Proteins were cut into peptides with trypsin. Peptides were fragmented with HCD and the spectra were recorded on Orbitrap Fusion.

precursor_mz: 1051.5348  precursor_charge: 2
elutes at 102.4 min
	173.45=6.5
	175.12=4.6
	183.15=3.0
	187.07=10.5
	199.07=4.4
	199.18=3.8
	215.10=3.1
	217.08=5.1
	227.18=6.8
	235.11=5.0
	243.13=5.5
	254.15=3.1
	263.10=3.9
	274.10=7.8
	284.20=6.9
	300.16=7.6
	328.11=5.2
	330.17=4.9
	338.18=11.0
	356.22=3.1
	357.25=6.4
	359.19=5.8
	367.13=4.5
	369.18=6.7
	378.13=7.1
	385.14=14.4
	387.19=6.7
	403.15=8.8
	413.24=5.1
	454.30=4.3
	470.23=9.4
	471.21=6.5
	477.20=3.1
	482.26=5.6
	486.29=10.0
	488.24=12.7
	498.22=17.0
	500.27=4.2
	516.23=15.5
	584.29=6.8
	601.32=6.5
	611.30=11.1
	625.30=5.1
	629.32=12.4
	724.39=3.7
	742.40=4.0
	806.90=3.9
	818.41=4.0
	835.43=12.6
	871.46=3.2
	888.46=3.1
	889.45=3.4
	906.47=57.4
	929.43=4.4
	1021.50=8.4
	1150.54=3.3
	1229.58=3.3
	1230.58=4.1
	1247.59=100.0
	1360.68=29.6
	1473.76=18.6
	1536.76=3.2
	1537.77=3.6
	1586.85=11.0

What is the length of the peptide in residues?
19 residues in total.

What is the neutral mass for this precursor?
A neutral mass of 2101.055 Da follows from (m/z − 1.00728) × 2.

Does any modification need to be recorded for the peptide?
No modifications to list.

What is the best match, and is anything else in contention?
ESEGIIILPEDAPIGTEYR
Match confidence: 99%

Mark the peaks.
y1: 175.12
EG internal: 187.07
b2-H2O: 199.07
II-CO internal: 199.18
b2: 217.08
II internal: 227.18
SEG internal: 274.10
GII internal: 284.20
EGI internal: 300.16
b3-H2O: 328.11
y2: 338.18
b4-H2O: 385.14
SEGI internal: 387.19
b4: 403.15
EGII internal: 413.24
a5: 488.24
b5-H2O: 498.22
b5: 516.23
a6: 601.32
b6-H2O: 611.30
y5: 625.30
b6: 629.32
b7-H2O: 724.39
b7: 742.40
y7-NH3: 818.41
y7: 835.43
y8-H2O: 888.46
y8: 906.47
y9: 1021.50
y10: 1150.54
y11-H2O: 1229.58
y11-NH3: 1230.58
y11: 1247.59
y12: 1360.68
y13: 1473.76
y14: 1586.85

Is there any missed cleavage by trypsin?
None were missed.